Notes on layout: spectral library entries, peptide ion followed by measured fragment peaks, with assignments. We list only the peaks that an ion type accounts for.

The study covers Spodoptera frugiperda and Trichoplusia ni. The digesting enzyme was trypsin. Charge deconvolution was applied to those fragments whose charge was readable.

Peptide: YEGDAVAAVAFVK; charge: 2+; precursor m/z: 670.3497
120.0811 21 F immonium
129.1027 15 y1-18
130.0857 9 y1-17
136.0759 100 Y immonium
147.1126 18 y1
242.1489 9 internal AVA
244.0914 9 internal GDA
265.1182 92 a2
293.1131 36 b2
313.1876 9 internal AVAA
373.1370 9 internal EGDA
393.2485 17 y3
464.2875 21 y4
508.2012 12 a5
536.1994 12 b5
563.3538 10 y5
634.3932 16 y6
705.4311 59 y7
804.4982 32 y8
875.5341 16 y9
1047.5862 85 y11
1176.6166 13 y12
Reliability: 99%

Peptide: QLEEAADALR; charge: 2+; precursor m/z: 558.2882
158.0925 6 y1-17
175.1190 44 y1
201.0868 3 internal EA
214.1549 45 a2
215.1387 4 internal LE-28
224.1393 33 b2-18
225.1233 27 b2-17
231.0974 3 internal EE-28
241.0819 19 internal EE-18
242.1498 23 b2
243.1314 4 internal LE
258.1087 7 internal AAD
259.0922 20 internal EE
271.1740 9 y2-17
288.2029 8 y2
300.1554 4 internal DAL
312.1178 9 internal EEA-18
330.1288 4 internal EEA
342.2134 4 y3-17
353.1816 10 b3-18
354.1642 16 b3-17
359.2399 69 y3
371.1916 5 b3
457.2404 3 y4-17
474.2671 27 y4
482.2247 6 b4-18
483.2103 5 b4-17
545.3042 45 y5
553.2606 3 b5-18
616.3410 65 y6
727.3732 14 y7-18
739.3250 8 b7-18
745.3834 48 y7
810.3607 4 b8-18
856.4151 18 y8-18
874.4284 100 y8
987.5100 12 y9
Reliability: 99%

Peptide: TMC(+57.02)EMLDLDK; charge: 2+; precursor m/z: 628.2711
129.1026 3 y1-18
130.0867 2 y1-17
133.0433 12 C(cam) immonium
147.1131 5 y1
205.1008 48 a2
229.1187 2 internal LD
233.0958 11 b2
244.1296 1 y2-18
262.0874 5 internal C(+57.02)E-28
262.1398 10 y2
290.0809 15 internal C(+57.02)E
292.0783 3 internal MC(+57.02)
344.1457 1 internal DLD
360.1582 4 internal MLD
375.2239 13 y3
393.1266 4 b3
421.1216 16 internal MC(+57.02)E
457.2281 2 internal LDLD
473.2400 1 internal MLDL
489.2011 2 internal EMLD
490.2521 18 y4
522.1686 2 b4
534.2081 4 internal C(+57.02)EML
603.3370 16 y5
734.3773 28 y6
845.4097 6 y7-18
863.4202 29 y7
1005.4366 9 y8-18
1006.4262 7 y8-17
1023.4498 100 y8
1154.4939 6 y9
Reliability: 99%